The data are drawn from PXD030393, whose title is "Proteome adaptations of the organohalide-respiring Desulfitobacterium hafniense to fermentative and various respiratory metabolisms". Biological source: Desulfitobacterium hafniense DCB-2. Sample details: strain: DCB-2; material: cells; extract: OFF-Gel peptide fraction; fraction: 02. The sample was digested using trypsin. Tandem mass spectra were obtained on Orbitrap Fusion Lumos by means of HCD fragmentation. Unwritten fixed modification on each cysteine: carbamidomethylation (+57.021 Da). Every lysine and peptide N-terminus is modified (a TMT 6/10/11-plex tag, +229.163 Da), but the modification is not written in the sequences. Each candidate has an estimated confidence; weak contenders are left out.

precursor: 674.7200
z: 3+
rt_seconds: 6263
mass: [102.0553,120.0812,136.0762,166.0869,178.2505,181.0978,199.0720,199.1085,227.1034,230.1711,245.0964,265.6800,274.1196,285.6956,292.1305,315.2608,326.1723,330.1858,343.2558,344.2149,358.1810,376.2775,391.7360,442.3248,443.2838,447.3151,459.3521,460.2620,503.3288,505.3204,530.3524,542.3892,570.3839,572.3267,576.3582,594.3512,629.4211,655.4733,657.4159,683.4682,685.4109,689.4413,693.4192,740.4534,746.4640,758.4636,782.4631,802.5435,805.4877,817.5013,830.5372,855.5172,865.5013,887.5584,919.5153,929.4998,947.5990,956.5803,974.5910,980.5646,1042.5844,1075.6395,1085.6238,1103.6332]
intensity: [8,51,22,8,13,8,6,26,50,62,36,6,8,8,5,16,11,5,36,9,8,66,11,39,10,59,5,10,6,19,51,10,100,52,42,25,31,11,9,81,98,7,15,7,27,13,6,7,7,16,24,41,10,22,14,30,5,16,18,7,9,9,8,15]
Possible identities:
#1 IVQLFGSEPEVM[Oxidation]AK, almost certain
PTMs: oxidation on M12; Elemental formula: C86[13C]8H154N18[15N]2O26S; Theoretical neutral mass: 2021.1273 Da; Mass error: +5.4 ppm; Explained intensity: 65%; Bonds covered: 12 of 13; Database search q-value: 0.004; Species: Desulfitobacterium hafniense
Assignments: immonium E (102.0553), immonium F (120.0812), int(EP-CO) (199.1085), int(EP) (227.1034), intact tag (230.1711), int(FGS-H2O) (274.1196), int(FGS) (292.1305), a1 (315.2608), int(PEV) (326.1723), b1 (343.2558), y1 (376.2775), b2 (442.3248), y2 (447.3151), y6^2 (460.2620), y3-CH4SO (530.3524), a3 (542.3892), b3 (570.3839), y3 (594.3512), y4-CH4SO (629.4211), a4 (655.4733), b4 (683.4682), y4 (693.4192), y5-CH4SO (758.4636), a5 (802.5435), b5 (830.5372), y6-CH4SO (855.5172), b6 (887.5584), y6 (919.5153), b7-H2O (956.5803), b7 (974.5910), a8 (1075.6395), b8-H2O (1085.6238), b8 (1103.6332)